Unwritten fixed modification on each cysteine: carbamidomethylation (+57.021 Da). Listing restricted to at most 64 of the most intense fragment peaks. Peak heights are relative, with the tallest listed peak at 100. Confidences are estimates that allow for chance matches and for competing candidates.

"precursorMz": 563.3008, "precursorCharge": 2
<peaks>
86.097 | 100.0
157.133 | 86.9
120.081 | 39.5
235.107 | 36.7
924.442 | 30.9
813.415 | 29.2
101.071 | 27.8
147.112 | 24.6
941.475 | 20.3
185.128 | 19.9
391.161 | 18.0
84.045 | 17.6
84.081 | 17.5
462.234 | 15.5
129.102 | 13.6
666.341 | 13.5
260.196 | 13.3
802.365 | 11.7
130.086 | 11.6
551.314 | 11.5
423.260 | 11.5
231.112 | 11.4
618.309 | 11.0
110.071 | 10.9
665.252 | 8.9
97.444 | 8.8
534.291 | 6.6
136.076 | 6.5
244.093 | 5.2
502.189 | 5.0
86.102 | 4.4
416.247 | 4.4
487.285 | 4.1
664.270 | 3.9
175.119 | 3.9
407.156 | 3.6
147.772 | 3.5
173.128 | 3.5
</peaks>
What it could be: {"AIQFDQYIK": "99%"}
Mods: none; Calculated monoisotopic mass: 1124.5866 Da; Precursor mass error: +0.4 ppm; Intensity explained: 80%; Bonds covered: 7 of 8; Observed mass: 1124.587 Da; Cleavage: one end was not made by the enzyme; Order not fixed by the main ion series: A1-I2
Labelled peaks:
- Imm-Q-NH3, 84.045
- Imm-K-NH3, 84.081
- Imm-L/I, 86.097
- Imm-Q, 101.071
- Imm-F, 120.081
- y1-H2O, 129.102
- y1-NH3, 130.086
- Imm-Y, 136.076
- y1, 147.112
- a2, 157.133
- b2, 185.128
- internal-DQ, 244.093
- y2, 260.196
- internal-QFD, 391.161
- internal-DQY, 407.156
- y3, 423.260
- y7-H2O^2, 462.234
- y4-NH3, 534.291
- y4, 551.314
- y5, 666.341
- y6, 813.415
- y7-NH3, 924.442
- y7, 941.475

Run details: Digestion of the proteins employed trypsin. Acquisition was done on Q Exactive Plus.